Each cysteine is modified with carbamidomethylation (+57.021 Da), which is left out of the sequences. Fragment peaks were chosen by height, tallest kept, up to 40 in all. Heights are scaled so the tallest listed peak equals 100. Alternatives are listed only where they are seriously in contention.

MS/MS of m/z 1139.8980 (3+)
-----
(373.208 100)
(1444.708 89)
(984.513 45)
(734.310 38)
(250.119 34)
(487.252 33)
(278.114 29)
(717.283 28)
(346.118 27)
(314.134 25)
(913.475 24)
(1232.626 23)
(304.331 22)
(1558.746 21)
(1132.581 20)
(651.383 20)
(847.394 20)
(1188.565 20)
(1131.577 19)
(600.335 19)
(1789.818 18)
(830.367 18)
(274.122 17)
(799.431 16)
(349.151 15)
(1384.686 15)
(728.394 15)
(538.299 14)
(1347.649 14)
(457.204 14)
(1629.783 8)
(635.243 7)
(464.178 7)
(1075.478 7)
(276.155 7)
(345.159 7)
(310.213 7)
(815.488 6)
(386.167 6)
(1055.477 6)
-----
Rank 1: NYADGNVIGGNILTIICANPDTFANAQLNPEK
Est. probability: 99%
Competing matches: none close
Mods: only the fixed ones; Elemental formula: C148H233N41O50S; Explained intensity: 90%; Backbone bonds with an ion: 23 of 31; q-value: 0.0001; Measured neutral mass: 3416.672 Da
Annotation:
276.155 y2
373.208 y3
487.252 y4
600.335 y5
728.394 y6
799.431 y7
913.475 y8
984.513 y9
1131.577 y10
1232.626 y11
1347.649 y12
1444.708 y13
1558.746 y14
1629.783 y15
1789.818 y16
278.114 b2
349.151 b3
464.178 b4
635.243 b6
734.310 b7
847.394 b8
1075.478 b11
1188.565 b12
717.283 b7-NH3
830.367 b8-NH3
1384.686 b14-H2O
250.119 a2
274.122 int IC
314.134 int PDT
345.159 int ICA
346.118 int CAN
386.167 int DGNV
1132.581 y10 M+1

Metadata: For digestion, trypsin was used. The peptides were measured on Q Exactive.